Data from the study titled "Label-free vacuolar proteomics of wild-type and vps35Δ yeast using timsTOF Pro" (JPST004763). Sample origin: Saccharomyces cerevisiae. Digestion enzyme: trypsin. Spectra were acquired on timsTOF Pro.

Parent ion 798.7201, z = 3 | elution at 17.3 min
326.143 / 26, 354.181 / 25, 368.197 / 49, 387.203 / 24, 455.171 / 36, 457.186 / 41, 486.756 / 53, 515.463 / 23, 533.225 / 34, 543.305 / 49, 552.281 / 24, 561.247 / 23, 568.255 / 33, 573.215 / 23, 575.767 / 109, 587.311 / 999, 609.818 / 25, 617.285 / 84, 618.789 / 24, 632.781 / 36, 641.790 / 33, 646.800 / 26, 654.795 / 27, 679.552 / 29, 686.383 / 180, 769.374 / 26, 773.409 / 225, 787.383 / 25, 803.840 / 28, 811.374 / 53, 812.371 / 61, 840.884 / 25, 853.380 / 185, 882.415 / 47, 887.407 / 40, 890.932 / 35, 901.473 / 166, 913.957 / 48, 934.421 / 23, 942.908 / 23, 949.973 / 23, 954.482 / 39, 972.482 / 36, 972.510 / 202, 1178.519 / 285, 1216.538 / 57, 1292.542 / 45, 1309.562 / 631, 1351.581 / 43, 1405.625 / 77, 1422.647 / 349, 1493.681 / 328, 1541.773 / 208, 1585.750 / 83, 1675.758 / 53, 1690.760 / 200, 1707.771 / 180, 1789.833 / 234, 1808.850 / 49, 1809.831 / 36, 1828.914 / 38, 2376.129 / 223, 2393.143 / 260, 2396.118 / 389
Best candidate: MAHDLGLDPNNMIAQSVPQQSK
Probability: 90%
Lower-ranked matches: nothing close
PTMs: none
Error: -3.5 ppm
Protein match: Serine/threonine-protein kinase TOR2 (TOR2, P32600)
Position in protein: 1681-1702
Measured neutral mass: 2393.138 Da
Residues the ladder does not order: M1-D4, G6-D8, P9-N11, P18-K22
Peaks accounted for: 587.311 -> y5; 686.383 -> y6 +V; 773.409 -> y7 +S; 901.473 -> y8 +Q; 972.510 -> y9 +A; 486.756 -> y9^2; 543.305 -> y10^2 +I; 1541.773 -> y14; 913.957 -> y17^2 +GLD; 455.171 -> b4; 568.255 -> b5 +L; 853.380 -> b8 +GLD; 1178.519 -> b11 +PNN; 1309.562 -> b12 +M; 1422.647 -> b13 +I; 1493.681 -> b14 +A; 811.374 -> b15^2 +Q; 1292.542 -> b12-NH3; 1405.625 -> b13-NH3; 1690.760 -> b16-H2O; 1789.833 -> b17-H2O; 326.143 -> internal PNN; 457.186 -> internal PNNM